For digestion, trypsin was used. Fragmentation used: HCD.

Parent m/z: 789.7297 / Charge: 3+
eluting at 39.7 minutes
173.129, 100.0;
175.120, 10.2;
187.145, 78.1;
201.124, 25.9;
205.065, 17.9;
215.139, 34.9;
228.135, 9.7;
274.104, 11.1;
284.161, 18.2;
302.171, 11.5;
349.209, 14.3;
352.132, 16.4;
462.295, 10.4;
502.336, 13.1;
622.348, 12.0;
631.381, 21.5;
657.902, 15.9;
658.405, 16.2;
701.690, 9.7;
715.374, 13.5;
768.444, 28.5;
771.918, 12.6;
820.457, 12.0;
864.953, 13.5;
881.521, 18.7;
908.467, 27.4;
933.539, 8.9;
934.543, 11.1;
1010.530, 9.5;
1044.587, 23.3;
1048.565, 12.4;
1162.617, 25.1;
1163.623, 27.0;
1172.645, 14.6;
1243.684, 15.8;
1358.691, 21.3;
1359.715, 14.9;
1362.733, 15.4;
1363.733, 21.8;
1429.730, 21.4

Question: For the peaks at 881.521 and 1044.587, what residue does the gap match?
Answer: The interval measures 163.066 and matches tyrosine (Y), residue mass 163.063.

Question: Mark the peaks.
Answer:
y1 +R 175.120
y4 +LLT 502.336
y5 +E 631.381
y6 +H 768.444
y7 +L 881.521
y8 +Y 1044.587
y9 +Q 1172.645
y10 +A 1243.684
y10 2+ 622.348
y12 2+ +AD 715.374
y13 2+ +L 771.918
y15 2+ +GE 864.953
y16 2+ +S 908.467
b2 +TV 201.124
b3-CH4SO 284.161
a2 173.129
internal-M[Oxidation]G 205.065
internal-SGE 274.104
internal-M[Oxidation]GF 352.132

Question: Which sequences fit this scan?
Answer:
* TVM[Oxidation]GFSGELADAQYLHELLTR (prob. 0.99)
Likely co-fragmented peptide: TLSLNDLNMIITTK [z=2] - b2 215.139, b3 302.171, y3 349.209, y4 462.295, y7 820.457, y10 1162.617, y12 1362.733